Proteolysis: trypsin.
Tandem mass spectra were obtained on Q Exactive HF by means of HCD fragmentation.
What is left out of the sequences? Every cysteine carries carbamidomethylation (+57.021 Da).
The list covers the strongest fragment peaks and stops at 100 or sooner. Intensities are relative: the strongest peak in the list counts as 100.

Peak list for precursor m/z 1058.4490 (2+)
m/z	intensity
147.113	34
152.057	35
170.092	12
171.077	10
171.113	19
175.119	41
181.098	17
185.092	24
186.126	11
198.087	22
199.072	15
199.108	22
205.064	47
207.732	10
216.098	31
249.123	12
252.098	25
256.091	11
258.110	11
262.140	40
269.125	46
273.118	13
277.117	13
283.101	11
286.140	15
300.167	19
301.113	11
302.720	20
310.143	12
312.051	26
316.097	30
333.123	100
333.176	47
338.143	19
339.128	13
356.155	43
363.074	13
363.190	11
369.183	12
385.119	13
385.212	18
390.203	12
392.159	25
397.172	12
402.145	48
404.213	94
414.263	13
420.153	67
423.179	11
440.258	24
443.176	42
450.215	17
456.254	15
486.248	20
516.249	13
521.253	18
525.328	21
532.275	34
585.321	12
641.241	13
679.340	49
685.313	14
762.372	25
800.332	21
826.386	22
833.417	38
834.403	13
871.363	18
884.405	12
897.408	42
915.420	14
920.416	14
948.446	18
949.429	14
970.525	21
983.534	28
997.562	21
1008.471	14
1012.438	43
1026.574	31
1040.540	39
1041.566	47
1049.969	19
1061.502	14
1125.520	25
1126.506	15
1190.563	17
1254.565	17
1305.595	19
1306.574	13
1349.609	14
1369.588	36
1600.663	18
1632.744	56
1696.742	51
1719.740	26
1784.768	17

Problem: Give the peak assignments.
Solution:
147.11,y1 +K
262.14,y2 +D
333.18,y3 +A
404.21,y4 +A
532.28,y5 +Q
679.34,y6 +F
826.39,y7 +M[Oxidation]
897.41,y8 +A
1012.44,y9 +D
1125.52,y10 +L
1254.57,y11 +E
1369.59,y12 +D
1696.74,y15 +PTE
205.06,b2 +M[Oxidation]G
333.12,b3 +Q
420.15,b4 +S
762.37,y7-CH4SO
833.42,y8-CH4SO
948.45,y9-CH4SO
1190.56,y11-CH4SO
1305.60,y12-CH4SO
1632.74,y15-CH4SO
269.13,b3-CH4SO
316.10,b3-NH3
356.16,b4-CH4SO
402.15,b4-H2O
392.16,a4
258.11,AAD internal
273.12,GQS internal
286.14,SPT internal
443.18,PTED internal

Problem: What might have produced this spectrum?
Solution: {"M[Oxidation]GQSPTEDELDAM[Oxidation]FQAADK": "99%"}

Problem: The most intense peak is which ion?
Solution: For m/z 333.123, the assignment is b3: the first 3 residues (MGQ), charge 1+.

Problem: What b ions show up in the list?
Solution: b2, b3 and b4.

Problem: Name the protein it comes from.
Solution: EF-hand domain-containing protein (cal-5, Q18136, Caenorhabditis elegans), residues 50 to 68.

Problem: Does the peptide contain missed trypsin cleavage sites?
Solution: Count: 0.